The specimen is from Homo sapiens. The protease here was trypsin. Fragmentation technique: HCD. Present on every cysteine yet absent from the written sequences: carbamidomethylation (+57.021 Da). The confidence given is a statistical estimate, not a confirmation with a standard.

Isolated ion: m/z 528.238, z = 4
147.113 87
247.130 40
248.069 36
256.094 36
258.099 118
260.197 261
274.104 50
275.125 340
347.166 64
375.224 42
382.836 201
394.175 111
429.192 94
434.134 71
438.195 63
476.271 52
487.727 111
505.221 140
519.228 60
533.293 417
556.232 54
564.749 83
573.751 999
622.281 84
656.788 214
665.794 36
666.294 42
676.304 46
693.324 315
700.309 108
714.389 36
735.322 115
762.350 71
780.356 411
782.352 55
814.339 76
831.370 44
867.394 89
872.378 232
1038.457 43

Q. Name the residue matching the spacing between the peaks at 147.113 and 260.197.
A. Spacing 113.084 -> leucine or isoleucine (L/I), residue mass 113.084.

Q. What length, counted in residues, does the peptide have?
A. The peptide has 19 residues.

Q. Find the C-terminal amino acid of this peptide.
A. K, that is, lysine.

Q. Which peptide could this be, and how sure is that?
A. HHHHRGPDGDPSSCGTDLK (99%)

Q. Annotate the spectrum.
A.
ion	m/z
y1+	147.113
a2+	247.130
int(SC)	248.069
int(GTD-H2O)	256.094
y2+	260.197
int(GTD)	274.104
b2+	275.125
y6++	347.166
y3+	375.224
b10+++	382.836
b3-H2O+	394.175
int(CGTD)	434.134
y4+	476.271
b8++	487.727
y5+	533.293
b10-H2O++	564.749
b10++	573.751
b11++	622.281
b12-H2O++	656.788
b12++	665.794
b12++ iso1	666.294
y6-NH3+	676.304
y6+	693.324
b13-H2O++	700.309
y7-H2O+	762.350
y7+	780.356
y8+	867.394

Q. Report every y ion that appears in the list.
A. y1, y2, y3, y4, y5, y6, y7 and y8.

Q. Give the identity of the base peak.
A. m/z 573.751, ion b10++, the first 10 residues (HHHHRGPDGD), charge 2+.

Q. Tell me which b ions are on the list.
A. b2, b8, b10, b11 and b12.

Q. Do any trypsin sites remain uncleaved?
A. The number of missed sites is 1: after R5.